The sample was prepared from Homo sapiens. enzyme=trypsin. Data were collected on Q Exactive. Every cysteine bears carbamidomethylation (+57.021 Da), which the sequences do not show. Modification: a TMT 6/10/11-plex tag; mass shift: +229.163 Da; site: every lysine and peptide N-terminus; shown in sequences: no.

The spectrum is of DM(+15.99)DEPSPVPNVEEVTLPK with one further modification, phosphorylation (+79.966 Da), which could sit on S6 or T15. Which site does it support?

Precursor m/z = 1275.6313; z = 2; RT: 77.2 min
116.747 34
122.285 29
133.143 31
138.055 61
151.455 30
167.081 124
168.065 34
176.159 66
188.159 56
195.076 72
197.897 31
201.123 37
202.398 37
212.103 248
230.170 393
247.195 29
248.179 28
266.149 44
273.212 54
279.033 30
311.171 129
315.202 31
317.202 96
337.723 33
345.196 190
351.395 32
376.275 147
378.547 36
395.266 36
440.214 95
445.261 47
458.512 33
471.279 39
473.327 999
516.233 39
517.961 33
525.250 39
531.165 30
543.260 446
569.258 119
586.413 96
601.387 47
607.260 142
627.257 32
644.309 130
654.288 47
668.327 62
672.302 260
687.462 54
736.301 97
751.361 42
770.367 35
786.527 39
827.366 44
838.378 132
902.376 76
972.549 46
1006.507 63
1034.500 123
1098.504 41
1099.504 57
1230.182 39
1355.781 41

S6 is the site: DM(+15.99)DEPS(+79.97)PVPNVEEVTLPK. The ion evidence from y4 at 687.462 and y5 at 786.527 matches a modified S6 and not a modification on T15.

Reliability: high, 99%
Annotated peaks: y2 (473.327); b3-64 (543.260); tag ion (230.170); b4-64 (672.302); b1 (345.196); y1 (376.275); b3 (607.260); int VPN (311.171); int PNVEE (569.258); b4 (736.301); a1 (317.202); y3 (586.413); int PNVE (440.214); b6-98 (902.376); int PNVEEV (668.327); y4 (687.462); b8-98 (1098.504); y5 (786.527)